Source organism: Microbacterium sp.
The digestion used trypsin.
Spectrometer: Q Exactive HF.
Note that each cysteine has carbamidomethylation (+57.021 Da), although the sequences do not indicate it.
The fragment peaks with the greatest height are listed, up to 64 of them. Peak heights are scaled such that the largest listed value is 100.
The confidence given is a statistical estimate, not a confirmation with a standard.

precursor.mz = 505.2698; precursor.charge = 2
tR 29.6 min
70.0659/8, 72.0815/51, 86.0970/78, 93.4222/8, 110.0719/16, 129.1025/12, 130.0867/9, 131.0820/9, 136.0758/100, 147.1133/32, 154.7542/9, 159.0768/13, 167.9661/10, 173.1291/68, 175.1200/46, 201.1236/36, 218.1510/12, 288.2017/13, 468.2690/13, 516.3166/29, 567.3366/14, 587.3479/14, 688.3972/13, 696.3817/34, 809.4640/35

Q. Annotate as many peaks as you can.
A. 175.1200 [y1 +R], 516.3166 [y4 +IVE], 587.3479 [y5 +A], 688.3972 [y6 +T], 159.0768 [b2 +GT], 131.0820 [a2], 72.0815 [immonium V], 86.0970 [immonium L/I], 136.0758 [immonium Y]

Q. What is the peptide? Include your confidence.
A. GTYTAIVER (99%)

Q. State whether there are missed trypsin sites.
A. Zero.

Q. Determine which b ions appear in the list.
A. b2.